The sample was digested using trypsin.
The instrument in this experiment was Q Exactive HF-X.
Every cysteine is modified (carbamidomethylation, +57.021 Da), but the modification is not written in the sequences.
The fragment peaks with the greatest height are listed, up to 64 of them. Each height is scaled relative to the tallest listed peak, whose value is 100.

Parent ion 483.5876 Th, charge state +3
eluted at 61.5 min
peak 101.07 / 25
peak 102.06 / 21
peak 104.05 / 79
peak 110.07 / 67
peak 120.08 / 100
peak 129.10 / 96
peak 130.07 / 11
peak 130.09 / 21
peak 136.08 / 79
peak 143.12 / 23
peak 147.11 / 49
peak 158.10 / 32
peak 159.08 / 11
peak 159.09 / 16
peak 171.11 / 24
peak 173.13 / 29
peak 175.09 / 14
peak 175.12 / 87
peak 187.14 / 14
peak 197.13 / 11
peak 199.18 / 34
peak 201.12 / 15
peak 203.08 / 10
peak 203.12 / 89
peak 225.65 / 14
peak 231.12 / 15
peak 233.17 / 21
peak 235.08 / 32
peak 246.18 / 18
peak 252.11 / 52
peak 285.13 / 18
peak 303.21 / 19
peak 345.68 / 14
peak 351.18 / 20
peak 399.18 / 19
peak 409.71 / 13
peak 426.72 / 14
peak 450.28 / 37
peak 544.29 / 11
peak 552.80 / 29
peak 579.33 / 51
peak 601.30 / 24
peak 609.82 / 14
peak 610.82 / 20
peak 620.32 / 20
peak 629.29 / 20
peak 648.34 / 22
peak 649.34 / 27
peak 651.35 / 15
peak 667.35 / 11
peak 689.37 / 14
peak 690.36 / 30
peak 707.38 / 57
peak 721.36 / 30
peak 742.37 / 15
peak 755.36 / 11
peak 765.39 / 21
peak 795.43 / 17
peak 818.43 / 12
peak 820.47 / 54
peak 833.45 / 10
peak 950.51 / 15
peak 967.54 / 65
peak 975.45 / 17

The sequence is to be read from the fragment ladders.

Precursor m/z = 483.5876, charge = 3+, neutral mass = 1447.741 Da.

With water plus a proton (19.018) as the starting point, the y ladder from the C-terminus reads:
y1 175.12: +156.10 = R
y2 303.21: +128.09 = K
y3 450.28: +147.07 = F
y4 579.33: +129.05 = E
y5 707.38: +128.05 = Q
y6 820.47: +113.09 = L/I
y7 967.54: +147.07 = F
The gap from the last y ion to the whole peptide (MH+) is 481.21, which corresponds to unidentified residues

b series, reading in from the N-terminus, initial value a proton (1.007):
b2 231.12: +230.11 = perhaps M + V (order unknown)
b(n) 629.29: +398.17 = unidentified residues
b(n) 742.37: +113.08 = L/I

Across the two ladders, b 231.12 to the complement of y 967.54: 251.10 = perhaps H + N (order unknown)

Together the steps give [gap 230.11][gap 251.10]FLQEFKR, with each open stretch written as its mass. Each L may be isoleucine.

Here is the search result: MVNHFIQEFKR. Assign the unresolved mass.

MV weighs 230.109, for the gap of 230.11.
NH weighs 251.102, for the gap of 251.10.
Whole peptide: calculated 1447.739 Da, measured 1447.741.

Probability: 99%
Fragment assignments: 101.07 = imm Q; 102.06 = imm E; 104.05 = imm M; 110.07 = imm H; 120.08 = imm F; 175.12 = y1; 203.12 = a2; 225.65 = y3++; 231.12 = b2; 252.11 = internal NH; 285.13 = internal HF; 303.21 = y2; 345.68 = y5-NH3++; 351.18 = internal VNH; 399.18 = internal NHF; 426.72 = b7-H2O++; 450.28 = y3; 544.29 = y8-NH3++; 552.80 = y8++; 579.33 = y4; 609.82 = y9++; 629.29 = b5; 689.37 = y5-H2O; 690.36 = y5-NH3; 707.38 = y5; 742.37 = b6; 820.47 = y6; 950.51 = y7-NH3; 967.54 = y7